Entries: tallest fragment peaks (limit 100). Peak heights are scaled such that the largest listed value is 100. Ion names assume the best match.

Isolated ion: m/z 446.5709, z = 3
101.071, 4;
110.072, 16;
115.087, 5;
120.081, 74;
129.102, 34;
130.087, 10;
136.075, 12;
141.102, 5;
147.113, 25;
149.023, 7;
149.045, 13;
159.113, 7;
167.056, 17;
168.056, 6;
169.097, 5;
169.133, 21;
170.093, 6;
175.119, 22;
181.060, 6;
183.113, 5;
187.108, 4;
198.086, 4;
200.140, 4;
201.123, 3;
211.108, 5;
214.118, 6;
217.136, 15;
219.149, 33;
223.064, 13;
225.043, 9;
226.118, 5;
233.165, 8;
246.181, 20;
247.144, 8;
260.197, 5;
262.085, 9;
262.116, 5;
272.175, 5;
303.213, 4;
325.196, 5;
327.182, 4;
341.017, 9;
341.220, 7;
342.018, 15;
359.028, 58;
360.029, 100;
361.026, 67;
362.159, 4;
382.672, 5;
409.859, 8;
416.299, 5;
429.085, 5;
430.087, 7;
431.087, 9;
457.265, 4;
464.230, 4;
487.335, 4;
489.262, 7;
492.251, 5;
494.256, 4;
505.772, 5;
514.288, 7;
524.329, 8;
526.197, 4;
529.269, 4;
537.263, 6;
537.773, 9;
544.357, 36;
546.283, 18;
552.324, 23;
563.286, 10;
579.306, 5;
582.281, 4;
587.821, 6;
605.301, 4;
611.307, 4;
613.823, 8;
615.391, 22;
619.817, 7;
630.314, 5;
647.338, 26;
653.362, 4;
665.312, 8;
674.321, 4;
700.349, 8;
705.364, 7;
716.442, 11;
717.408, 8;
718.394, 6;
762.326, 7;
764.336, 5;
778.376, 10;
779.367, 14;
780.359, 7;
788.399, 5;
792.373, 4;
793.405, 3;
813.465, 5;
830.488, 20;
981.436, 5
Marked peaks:
ion	m/z
y1 +R	175.12
y2 +K	303.21
y3 +L	416.30
y4 +A	487.34
y5 +G	544.36
y6 +A	615.39
y7 +T	716.44
y8 +N	830.49
y9^2+ +M(ox)	489.26
y10^2+ +N	546.28
y11^2+ +F	619.82
b2 +VF	247.14
y3-NH3^2+	200.14
y8-NH3	813.47
y9-CH4SO^2+	457.27
y10-CH4SO^2+	514.29
y10-NH3^2+	537.77
y11-CH4SO^2+	587.82
y11-NH3^2+	611.31
a2	219.15
immonium F	120.08
Rank 1: VFNM(ox)NTAGALKR - 99%
Elemental formula: C57H96N18O17S
Theoretical neutral mass: 1336.6922 Da
Mass error: -1.0 ppm
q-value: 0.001

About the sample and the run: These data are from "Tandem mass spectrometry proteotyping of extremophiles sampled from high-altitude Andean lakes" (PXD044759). Recorded for this sample: organism: unclassified Chromatiaceae bacterium; strain: isolate SS13; material: cells. Proteolytic enzyme: trypsin. The measurements were made on Q Exactive HF.